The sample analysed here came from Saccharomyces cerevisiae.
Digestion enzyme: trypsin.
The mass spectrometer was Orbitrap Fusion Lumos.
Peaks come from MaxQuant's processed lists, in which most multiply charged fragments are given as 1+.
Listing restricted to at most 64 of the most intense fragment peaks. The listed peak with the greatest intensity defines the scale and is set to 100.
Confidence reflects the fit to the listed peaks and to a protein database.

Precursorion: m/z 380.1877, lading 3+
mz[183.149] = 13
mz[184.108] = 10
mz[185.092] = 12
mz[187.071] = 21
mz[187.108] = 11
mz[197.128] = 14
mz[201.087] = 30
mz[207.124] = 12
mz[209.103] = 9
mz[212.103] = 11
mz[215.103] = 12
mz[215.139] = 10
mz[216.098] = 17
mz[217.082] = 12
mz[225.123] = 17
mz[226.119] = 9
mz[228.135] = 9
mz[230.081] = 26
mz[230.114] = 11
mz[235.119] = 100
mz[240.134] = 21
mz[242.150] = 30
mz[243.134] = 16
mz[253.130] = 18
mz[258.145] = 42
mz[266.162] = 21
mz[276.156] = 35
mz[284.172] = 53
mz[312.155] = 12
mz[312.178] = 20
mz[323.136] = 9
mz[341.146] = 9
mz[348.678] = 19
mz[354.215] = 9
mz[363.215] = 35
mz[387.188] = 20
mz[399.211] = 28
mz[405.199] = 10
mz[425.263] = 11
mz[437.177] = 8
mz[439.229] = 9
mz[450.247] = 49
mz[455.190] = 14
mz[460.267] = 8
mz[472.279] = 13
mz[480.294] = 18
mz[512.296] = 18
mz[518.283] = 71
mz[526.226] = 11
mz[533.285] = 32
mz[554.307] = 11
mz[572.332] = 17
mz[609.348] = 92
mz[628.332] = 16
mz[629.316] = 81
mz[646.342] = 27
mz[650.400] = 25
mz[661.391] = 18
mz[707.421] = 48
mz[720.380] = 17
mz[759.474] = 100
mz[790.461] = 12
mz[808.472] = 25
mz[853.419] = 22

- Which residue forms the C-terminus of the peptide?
  It is arginine (R).

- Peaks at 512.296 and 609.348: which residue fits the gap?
  They sit 97.052 apart, and that matches proline (P) (residue mass 97.053).

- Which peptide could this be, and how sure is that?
  DAVDEPLHSR (confident)

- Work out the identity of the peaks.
  - 399.21: y3
- 512.30: y4
- 609.35: y5
- 853.42: y7
- 187.07: b2
- 720.38: y6-H2O
- 258.15: a3

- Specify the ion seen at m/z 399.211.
  m/z 399.211 is y3: the last 3 residues (HSR), charge 1+.

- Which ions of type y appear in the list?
  y3, y4, y5 and y7.

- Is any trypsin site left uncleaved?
  There are none.

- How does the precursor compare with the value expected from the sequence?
  The calculated m/z is 380.1878, so the error is -0.2 ppm.